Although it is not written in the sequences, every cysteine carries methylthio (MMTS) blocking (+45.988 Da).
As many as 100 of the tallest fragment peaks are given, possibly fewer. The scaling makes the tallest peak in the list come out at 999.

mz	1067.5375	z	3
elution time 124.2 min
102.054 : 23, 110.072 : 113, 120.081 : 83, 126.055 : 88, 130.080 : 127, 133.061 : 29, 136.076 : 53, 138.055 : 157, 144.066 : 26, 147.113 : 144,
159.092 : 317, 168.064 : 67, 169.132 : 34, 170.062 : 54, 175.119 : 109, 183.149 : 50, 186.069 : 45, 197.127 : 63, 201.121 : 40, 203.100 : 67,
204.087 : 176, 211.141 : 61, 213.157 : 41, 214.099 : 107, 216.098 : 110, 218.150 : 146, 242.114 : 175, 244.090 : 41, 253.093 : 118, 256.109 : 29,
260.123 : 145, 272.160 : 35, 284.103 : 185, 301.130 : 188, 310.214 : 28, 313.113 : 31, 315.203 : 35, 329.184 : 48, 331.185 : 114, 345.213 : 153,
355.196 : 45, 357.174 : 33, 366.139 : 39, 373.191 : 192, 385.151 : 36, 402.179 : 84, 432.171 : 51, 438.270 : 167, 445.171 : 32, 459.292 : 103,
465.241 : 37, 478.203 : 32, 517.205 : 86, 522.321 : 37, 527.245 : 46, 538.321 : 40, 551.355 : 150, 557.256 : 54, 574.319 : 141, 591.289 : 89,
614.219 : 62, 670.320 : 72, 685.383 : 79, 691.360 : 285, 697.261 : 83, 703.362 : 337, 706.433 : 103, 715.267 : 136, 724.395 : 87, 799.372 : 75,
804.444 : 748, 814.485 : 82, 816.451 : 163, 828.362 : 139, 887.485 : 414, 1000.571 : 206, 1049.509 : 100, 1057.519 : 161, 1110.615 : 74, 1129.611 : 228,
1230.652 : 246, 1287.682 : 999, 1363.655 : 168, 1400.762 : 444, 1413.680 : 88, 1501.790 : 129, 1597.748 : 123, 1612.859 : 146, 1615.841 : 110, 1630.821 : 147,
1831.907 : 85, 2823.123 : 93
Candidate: EYGLTFTEKWNTDNTLGTEIAIEDQIAK
Chance of being right: 90%
Also possible: none
Mods: none
Monoisotopic mass: 3199.5561 Da
Precursor error: +10.8 ppm
Explained intensity: 42%
Bonds covered: 14 of 27
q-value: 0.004
Specificity: one end was not made by the enzyme
Order taken from the database: E1-N11, T12-D13, N14-T15, Q25-I26
Identified fragments: {"102.054": "a1", "120.081": "imm. F", "136.076": "imm. Y", "147.113": "y1", "159.092": "imm. W", "201.121": "y2-NH3", "218.150": "y2", "272.160": "int(GLT)", "329.184": "int(NTL)", "357.174": "int(DQI)", "402.179": "int(WNT)", "432.171": "int(TDNT)", "445.171": "int(NTDN)", "459.292": "y4", "517.205": "int(WNTD)", "574.319": "y5", "703.362": "y6", "816.451": "y7", "887.485": "y8", "1000.571": "y9", "1057.519": "y19-H2O^2+", "1129.611": "y10", "1230.652": "y11", "1287.682": "y12", "1400.762": "y13", "1615.841": "y15", "1831.907": "y17"}

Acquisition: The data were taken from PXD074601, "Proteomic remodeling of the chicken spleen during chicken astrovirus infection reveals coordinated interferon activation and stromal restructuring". The sample was obtained from Gallus gallus. Conditions of this sample: strain: specific-pathogen-free White Leghorn; material: spleen; time: 4 days post-infection. Peptides were produced with trypsin as the protease. Instrument: Q Exactive.